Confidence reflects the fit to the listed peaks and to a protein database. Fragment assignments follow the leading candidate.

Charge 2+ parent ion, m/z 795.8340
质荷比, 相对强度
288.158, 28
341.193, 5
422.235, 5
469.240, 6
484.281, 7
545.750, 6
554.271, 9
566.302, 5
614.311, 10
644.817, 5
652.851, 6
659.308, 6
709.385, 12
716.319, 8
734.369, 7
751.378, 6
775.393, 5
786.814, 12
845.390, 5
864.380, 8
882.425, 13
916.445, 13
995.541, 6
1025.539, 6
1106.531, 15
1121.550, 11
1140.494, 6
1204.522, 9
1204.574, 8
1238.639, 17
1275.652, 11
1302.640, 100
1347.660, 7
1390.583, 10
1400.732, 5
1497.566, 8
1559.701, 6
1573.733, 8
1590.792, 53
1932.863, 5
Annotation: y6 = 659.308; y7 = 716.319; y12 = 1204.522; y13 = 1390.583
Proposed peptides: {"AEWSDSAQGSESHSL": "strong"}
Chemical formula: C65H95N19O28; Precursor mass error: -3.7 ppm; Intensity explained: 7%; Cleavages seen: 4 of 14; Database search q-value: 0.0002; Protein match: HLA class I histocompatibility antigen, alpha chain E (HLA-E, P13747); Residues whose order the peaks leave open: A1-E2, S4-Q8, S10-L15
Apparently also in the isolation window: GGKPEPPAM[Oxidation]PQPVPTA, charge 2, m/z 795.40; its peaks: y3 = 288.158; b5 = 469.240; y7 = 709.385; b11 = 1106.531; y13 = 1347.660

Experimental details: The origin of the sample is Homo sapiens. The study examines protein persulfidation and total proteome changes in esophageal epithelium across healthy squamous, reflux-exposed (GERD) and metaplastic (Barrett's esophagus) tissue from patients. Experimental models altering hydrogen sulfide levels are also used. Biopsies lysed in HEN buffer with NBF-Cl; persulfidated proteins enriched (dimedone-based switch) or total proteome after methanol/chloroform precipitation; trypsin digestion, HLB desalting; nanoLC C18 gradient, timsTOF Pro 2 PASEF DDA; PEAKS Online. Recorded for this sample: material: esophageal biopsy. Protein digestion was performed with trypsin. For these measurements the instrument was timsTOF Pro 2.